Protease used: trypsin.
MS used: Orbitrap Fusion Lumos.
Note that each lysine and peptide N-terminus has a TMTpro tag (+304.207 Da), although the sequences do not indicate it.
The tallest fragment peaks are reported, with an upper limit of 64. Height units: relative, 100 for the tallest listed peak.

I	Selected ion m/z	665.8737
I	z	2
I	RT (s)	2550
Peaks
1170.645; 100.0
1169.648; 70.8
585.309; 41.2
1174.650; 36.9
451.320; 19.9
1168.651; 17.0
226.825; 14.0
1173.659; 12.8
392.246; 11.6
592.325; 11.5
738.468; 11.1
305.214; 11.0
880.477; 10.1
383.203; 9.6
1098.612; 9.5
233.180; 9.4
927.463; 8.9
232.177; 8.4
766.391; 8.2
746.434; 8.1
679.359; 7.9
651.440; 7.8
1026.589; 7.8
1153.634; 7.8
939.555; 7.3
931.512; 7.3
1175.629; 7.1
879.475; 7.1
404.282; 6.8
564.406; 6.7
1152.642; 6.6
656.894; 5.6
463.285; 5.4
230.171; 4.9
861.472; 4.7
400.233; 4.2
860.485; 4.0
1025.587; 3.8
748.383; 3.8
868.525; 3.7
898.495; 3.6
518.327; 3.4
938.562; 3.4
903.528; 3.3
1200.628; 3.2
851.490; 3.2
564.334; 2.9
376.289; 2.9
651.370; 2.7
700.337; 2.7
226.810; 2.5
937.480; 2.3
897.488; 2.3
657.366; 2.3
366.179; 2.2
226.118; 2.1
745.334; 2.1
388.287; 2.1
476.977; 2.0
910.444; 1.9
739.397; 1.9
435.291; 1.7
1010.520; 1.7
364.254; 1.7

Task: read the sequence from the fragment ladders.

The precursor sits at m/z 665.8737 with charge 2+, so the neutral mass is 1329.733 Da.

y ions, from the C-terminus, starting at water plus a proton (19.018):
y ion 400.233: +381.215 = a gap, left open
y ion 585.309: +185.076 = a mass that would fit A + N, or G + Q
y ion 700.337: +115.028 = tentatively D
y ion 927.463: +227.126 = a mass that would fit A + R, or L/I + N, or Q + V
Beyond the last y ion, up to the whole peptide (MH+): 403.28 = V with the terminal +304.21

b series, read from the N-terminus, starting from a proton (1.007):
b1 404.282: +403.275 = V with the terminal +304.21
b2 518.327: +114.045 = N
b4 746.434: +228.107 = a mass that would fit D + L/I, or E + V, or M + P
b ion 860.485: +114.051 = tentatively N, or G + G
b ion 931.512: +71.027 = A
How far from the last b ion to MH+ minus water? 381.22 = a gap, left open

Given the precursor mass, the b ion at 518.327 and the y ion at 700.337 break bonds that are 113.08 apart: L/I

Result: VNL[gap 115.028][gap 114.051]A[gap 381.215], incomplete where a mass is shown. I and L are not distinguished.

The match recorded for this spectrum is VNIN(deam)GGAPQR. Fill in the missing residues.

N(deam) accounts for the 115.028 gap (calc. 115.027).
GG accounts for the 114.051 gap (calc. 114.043).
PQR accounts for the 381.215 gap (calc. 381.212).
Whole peptide: calculated 1329.733 Da, measured 1329.733.

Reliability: almost certain
Fragment matches: 585.31 = y6, 305.21 = intact tag, 383.20 = y3-NH3, 927.46 = y9, 746.43 = b4, 931.51 = b7, 404.28 = b1, 400.23 = y3, 860.49 = b6, 518.33 = b2, 376.29 = a1, 700.34 = y7, 657.37 = prec-NH3++, 910.44 = y9-NH3